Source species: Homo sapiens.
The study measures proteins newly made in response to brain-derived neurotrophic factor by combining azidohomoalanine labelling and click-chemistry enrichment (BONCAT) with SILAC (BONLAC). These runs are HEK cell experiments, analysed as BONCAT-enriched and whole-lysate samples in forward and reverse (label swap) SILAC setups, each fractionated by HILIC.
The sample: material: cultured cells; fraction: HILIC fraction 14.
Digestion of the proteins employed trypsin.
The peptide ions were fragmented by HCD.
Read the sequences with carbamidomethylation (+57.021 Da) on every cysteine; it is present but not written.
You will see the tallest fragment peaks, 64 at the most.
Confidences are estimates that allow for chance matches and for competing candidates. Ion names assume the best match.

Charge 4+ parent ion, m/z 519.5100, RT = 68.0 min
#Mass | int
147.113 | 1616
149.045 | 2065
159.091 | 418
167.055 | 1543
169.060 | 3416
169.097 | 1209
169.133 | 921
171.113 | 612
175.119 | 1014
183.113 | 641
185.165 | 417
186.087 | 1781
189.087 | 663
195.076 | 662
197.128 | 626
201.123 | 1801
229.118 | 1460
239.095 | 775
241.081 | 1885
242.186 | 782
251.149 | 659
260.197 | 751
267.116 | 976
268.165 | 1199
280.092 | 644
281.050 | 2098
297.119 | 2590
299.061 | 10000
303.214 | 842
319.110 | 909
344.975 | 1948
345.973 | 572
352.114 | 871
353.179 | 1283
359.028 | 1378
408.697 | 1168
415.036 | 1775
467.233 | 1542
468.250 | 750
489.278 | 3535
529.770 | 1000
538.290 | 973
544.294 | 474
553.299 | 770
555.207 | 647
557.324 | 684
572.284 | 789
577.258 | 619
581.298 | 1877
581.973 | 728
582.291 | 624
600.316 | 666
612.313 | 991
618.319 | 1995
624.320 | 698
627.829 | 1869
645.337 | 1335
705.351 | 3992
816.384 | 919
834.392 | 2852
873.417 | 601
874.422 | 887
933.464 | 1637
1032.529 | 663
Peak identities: [(147.113, "y1"), (169.060, "b2-H2O"), (186.087, "internal-GQ"), (201.123, "internal-EV-CO"), (229.118, "internal-EV"), (242.186, "internal-LK"), (297.119, "b3-H2O"), (303.214, "y2"), (353.179, "y6²⁺"), (408.697, "y7-H2O²⁺"), (467.233, "y8²⁺"), (468.250, "y12³⁺"), (489.278, "y4"), (544.294, "y14³⁺"), (555.207, "b5-H2O"), (572.284, "y10-H2O²⁺"), (612.313, "b11-NH3²⁺"), (618.319, "y5"), (645.337, "y11²⁺"), (705.351, "y6"), (816.384, "y7-H2O"), (834.392, "y7"), (933.464, "y8"), (1032.529, "y9")]
Match: EGQEEVLKEVVESEGERK picked at isotope +1 (70%); else EGQ[Deamidated]EEVLKEVVESEGERK (20%)
Either deamidation, or the instrument picked a heavier isotope.
Source protein: SWI/SNF complex subunit SMARCC2 (SMARCC2, Q8TAQ2)
Protein's organism: Homo sapiens
Precursor neutral mass: 2074.011 Da (M+1 peak)